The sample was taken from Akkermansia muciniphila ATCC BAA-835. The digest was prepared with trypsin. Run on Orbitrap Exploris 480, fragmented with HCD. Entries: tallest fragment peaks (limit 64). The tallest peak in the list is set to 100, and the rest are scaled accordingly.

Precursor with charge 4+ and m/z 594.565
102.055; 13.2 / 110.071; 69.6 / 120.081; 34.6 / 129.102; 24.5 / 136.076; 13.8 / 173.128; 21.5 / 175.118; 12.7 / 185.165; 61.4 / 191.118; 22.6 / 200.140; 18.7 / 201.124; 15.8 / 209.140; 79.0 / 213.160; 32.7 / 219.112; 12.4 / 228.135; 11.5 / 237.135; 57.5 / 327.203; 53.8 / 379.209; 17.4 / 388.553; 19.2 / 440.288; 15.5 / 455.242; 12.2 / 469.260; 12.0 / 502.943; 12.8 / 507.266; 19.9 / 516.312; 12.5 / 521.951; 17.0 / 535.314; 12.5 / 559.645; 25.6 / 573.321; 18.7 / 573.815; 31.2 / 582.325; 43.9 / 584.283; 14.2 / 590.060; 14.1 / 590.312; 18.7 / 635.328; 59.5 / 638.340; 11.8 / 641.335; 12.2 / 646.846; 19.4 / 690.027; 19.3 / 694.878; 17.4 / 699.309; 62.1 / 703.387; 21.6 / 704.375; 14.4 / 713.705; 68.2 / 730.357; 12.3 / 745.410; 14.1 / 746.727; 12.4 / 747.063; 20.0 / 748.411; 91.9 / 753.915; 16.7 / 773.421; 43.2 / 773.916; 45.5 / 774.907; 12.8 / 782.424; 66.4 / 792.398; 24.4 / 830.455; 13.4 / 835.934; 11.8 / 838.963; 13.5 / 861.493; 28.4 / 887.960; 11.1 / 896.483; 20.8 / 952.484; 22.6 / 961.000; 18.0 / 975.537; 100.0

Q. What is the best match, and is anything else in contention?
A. HVAFEDLGTLEPLFRDRGFR - very strong

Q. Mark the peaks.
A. [(102.06, "immonium E"), (110.07, "immonium H"), (120.08, "immonium F"), (175.12, "y1"), (191.12, "internal-AF-CO"), (209.14, "a2"), (219.11, "internal-AF"), (237.14, "b2"), (379.21, "y3"), (388.55, "y9^3+"), (455.24, "b4"), (469.26, "y11^3+"), (502.94, "y12^3+"), (521.95, "y13^3+"), (535.31, "y4"), (559.65, "y14^3+"), (573.32, "y9-H2O^2+"), (573.82, "y9-NH3^2+"), (582.33, "y9^2+"), (584.28, "b5"), (590.06, "precursor-H2O^4+"), (590.31, "precursor-H2O^4+ isotope"), (638.34, "y10-NH3^2+"), (646.85, "y10^2+"), (690.03, "y17^3+"), (694.88, "y11-NH3^2+"), (699.31, "b6"), (703.39, "y11^2+"), (713.71, "y18^3+"), (746.73, "y19^3+"), (747.06, "y19^3+ isotope"), (753.92, "y12^2+"), (773.42, "y13-H2O^2+"), (773.92, "y13-NH3^2+"), (782.42, "y13^2+"), (830.46, "y14-NH3^2+"), (838.96, "y14^2+"), (887.96, "y15-NH3^2+"), (896.48, "y15^2+"), (952.48, "y16-NH3^2+"), (961.00, "y16^2+")]
Further peaks fit a co-eluting peptide: IVNILQQFGR, charge 2, m/z 594.35; its peaks: b2 213.16, b3 327.20, b4 440.29, y4 507.27, y5 635.33, y6 748.41, y7 861.49, y8 975.54